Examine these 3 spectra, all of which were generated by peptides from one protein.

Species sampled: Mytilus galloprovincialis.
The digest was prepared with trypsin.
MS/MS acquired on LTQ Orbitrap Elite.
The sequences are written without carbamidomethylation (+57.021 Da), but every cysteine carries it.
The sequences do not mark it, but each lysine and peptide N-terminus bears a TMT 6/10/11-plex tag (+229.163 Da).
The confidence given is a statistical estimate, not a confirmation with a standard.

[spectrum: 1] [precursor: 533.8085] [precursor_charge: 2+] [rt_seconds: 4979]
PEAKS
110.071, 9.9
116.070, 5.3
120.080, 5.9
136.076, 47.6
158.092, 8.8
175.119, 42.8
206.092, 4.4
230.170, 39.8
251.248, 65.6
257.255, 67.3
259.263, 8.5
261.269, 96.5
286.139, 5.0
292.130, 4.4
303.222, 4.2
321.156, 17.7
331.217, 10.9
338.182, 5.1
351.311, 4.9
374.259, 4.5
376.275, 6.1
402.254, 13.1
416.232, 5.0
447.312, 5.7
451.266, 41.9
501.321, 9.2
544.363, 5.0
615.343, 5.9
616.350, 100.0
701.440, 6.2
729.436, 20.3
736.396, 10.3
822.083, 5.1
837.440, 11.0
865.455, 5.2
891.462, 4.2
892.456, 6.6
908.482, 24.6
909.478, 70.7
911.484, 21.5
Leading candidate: TAVDLYR
Certainty: 0.99
Fragment ions:
| m/z | ion |
|---|---|
| 616.350 | b4+ |
| 136.076 | imm Y |
| 175.119 | y1+ |
| 451.266 | y3+ |
| 230.170 | intact tag |
| 729.436 | b5+ |
| 321.156 | y2-NH3+ |
| 402.254 | b2+ |
| 331.217 | b1+ |
| 736.396 | y6+ |
| 501.321 | b3+ |
| 158.092 | y1-NH3+ |
| 701.440 | a5+ |
| 338.182 | y2+ |
| 286.139 | int. AVD |
| 374.259 | a2+ |
| 303.222 | a1+ |

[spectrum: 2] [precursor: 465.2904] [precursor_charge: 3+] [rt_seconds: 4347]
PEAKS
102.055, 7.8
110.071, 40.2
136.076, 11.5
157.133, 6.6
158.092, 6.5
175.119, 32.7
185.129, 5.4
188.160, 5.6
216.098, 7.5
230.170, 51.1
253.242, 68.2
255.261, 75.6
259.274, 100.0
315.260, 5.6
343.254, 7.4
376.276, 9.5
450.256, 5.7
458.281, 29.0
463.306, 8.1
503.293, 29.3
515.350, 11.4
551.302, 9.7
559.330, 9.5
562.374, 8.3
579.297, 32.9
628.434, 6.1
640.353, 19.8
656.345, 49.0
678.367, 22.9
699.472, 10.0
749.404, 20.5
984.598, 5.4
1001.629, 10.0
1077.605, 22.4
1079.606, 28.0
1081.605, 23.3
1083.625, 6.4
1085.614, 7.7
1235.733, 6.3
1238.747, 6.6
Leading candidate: YGEVAIKR
Certainty: 0.99
Fragment ions:
| m/z | ion |
|---|---|
| 230.170 | intact tag |
| 579.297 | b3+ |
| 175.119 | y1+ |
| 678.367 | b4+ |
| 749.404 | b5+ |
| 136.076 | imm Y |
| 515.350 | y2-NH3+ |
| 699.472 | y4-NH3+ |
| 1001.629 | y7+ |
| 551.302 | a3+ |
| 102.055 | imm E |
| 158.092 | y1-NH3+ |
| 628.434 | y3-NH3+ |
| 450.256 | b2+ |
| 984.598 | y7-NH3+ |

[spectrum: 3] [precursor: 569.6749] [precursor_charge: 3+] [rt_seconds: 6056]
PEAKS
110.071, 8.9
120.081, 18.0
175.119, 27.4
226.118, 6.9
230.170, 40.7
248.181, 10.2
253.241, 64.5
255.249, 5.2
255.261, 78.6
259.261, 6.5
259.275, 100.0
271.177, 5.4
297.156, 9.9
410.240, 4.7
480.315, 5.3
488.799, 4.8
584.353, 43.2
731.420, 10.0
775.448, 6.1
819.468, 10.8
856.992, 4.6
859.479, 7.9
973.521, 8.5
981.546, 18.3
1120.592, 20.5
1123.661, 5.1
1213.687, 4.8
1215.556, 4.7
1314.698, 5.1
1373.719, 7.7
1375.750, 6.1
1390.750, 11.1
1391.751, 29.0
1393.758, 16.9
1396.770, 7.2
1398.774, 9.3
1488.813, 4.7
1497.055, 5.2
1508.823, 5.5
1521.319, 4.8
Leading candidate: KFNQFPQAIR
Certainty: 0.99
Fragment ions:
| m/z | ion |
|---|---|
| 584.353 | y5+ |
| 230.170 | intact tag |
| 175.119 | y1+ |
| 1120.592 | y9+ |
| 120.081 | imm F |
| 731.420 | y6+ |
| 297.156 | int. PQA |
| 973.521 | y8+ |
| 859.479 | y7+ |
| 271.177 | y2-NH3+ |
| 1123.661 | b5+ |
| 488.799 | b4++ |
| 410.240 | int. PQAI |

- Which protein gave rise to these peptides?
  26S proteasome non-ATPase regulatory subunit 2 (MGAL_10B074769, A0A8B6HPY9).

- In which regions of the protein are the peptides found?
  TAVDLYR (235-241), KFNQFPQAIR (242-251), YGEVAIKR (674-681).

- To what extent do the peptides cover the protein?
  25 of 901 residues covered (3%).